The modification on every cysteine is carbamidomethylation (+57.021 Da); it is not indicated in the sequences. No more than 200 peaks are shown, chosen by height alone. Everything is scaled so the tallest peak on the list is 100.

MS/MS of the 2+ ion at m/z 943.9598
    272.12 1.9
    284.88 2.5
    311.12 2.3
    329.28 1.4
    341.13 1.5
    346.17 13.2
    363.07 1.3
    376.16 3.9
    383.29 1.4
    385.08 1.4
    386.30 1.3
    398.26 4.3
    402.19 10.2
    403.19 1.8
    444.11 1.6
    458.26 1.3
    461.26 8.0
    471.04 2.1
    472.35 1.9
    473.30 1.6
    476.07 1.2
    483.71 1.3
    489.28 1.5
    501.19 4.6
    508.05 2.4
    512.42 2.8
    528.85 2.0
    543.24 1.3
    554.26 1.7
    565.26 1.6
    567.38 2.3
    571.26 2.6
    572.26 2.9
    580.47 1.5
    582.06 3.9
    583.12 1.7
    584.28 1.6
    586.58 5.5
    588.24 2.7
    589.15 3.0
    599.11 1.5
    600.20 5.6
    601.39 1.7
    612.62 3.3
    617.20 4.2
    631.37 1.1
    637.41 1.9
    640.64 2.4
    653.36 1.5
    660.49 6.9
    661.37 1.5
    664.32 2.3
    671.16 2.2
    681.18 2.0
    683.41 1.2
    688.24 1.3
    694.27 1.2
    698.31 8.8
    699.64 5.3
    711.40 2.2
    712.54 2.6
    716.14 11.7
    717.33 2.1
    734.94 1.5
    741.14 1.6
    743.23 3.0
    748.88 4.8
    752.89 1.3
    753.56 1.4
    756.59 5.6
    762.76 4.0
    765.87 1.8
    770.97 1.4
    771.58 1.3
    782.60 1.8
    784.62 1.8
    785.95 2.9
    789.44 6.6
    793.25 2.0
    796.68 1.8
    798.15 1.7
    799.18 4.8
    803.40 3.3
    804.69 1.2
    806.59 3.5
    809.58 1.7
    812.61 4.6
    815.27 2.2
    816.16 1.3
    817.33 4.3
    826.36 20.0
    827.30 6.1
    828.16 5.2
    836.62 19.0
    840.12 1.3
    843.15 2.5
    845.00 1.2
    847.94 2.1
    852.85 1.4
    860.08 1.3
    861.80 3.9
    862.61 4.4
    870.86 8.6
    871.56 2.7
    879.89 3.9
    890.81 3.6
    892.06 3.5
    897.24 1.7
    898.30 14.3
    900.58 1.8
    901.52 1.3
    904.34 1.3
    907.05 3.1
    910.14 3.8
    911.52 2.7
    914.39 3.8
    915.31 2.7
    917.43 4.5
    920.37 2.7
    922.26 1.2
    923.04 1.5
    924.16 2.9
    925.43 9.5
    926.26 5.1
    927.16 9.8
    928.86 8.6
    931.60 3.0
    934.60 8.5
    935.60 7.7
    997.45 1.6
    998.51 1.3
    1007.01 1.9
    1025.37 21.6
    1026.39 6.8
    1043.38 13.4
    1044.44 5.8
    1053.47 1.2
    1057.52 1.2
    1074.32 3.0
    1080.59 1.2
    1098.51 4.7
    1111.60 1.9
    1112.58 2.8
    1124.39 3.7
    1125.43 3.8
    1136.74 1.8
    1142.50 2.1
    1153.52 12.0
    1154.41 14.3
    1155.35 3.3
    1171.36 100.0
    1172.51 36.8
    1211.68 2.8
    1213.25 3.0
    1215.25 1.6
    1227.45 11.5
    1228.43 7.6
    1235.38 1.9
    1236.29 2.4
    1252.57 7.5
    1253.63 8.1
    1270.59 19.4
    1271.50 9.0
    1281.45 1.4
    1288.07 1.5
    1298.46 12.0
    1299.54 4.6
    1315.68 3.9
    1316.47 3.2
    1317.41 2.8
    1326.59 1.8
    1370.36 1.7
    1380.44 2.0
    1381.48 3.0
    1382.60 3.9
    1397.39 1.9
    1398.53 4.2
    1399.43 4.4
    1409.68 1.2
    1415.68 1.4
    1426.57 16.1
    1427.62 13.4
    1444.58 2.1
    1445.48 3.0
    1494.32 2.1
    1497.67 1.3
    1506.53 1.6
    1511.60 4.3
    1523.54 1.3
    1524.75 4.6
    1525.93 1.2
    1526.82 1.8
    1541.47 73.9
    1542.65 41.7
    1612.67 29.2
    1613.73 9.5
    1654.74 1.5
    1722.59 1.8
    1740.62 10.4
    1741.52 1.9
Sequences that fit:
1. SQCLQVPEREAQDAQK | high, 99%
Modified residues: only the fixed ones
Elemental formula: C76H127N25O29S
Calculated monoisotopic mass: 1885.8952 Da
Matched intensity: 54%
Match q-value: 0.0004
Protein match: Programmed cell death protein 2-like (PDCD2L, Q9BRP1)
Species: Homo sapiens
Observed mass: 1885.905 Da
Stretches of unproven order: S1-Q2, L4-Q5, E8-R9
Ion assignments: y3+ at 346.17; y7+ at 789.44; y9+ at 1074.32; y10+ at 1171.36; y11+ at 1270.59; y13+ at 1511.60; y14++ at 836.62; b3+ at 376.16; b5+ at 617.20; b6+ at 716.14; b9+ at 1098.51; b10+ at 1227.45; b11+ at 1298.46; b12+ at 1426.57; b13+ at 1541.47; b14+ at 1612.67; b15+ at 1740.62; b15++ at 870.86; y10-H2O+ at 1153.52; y10-NH3+ at 1154.41; y11-H2O+ at 1252.57; y11-NH3+ at 1253.63; b4-H2O+ at 471.04; b5-NH3+ at 600.20; b6-H2O+ at 698.31; b8-NH3+ at 925.43; parent-H2O++ at 934.60; b5-NH3+ iso1 at 601.39; b6+ iso1 at 717.33; b8-NH3+ iso1 at 926.26; y10-NH3+ iso1 at 1155.35; y10+ iso1 at 1172.51; b10+ iso1 at 1228.43; y11+ iso1 at 1271.50; b11+ iso1 at 1299.54; b12+ iso1 at 1427.62; b13+ iso1 at 1542.65; b14+ iso1 at 1613.73; b15+ iso1 at 1741.52

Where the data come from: The sample was sourced from Homo sapiens. Recorded for this sample: material: cultured cells; health: colorectal cancer; mixed cell lines: SW480 (non-metastatic) and SW620 (metastatic). The peptides result from digestion with trypsin. Instrument: LTQ Orbitrap Velos. The fragment scans are low resolution (about ±0.5 m/z).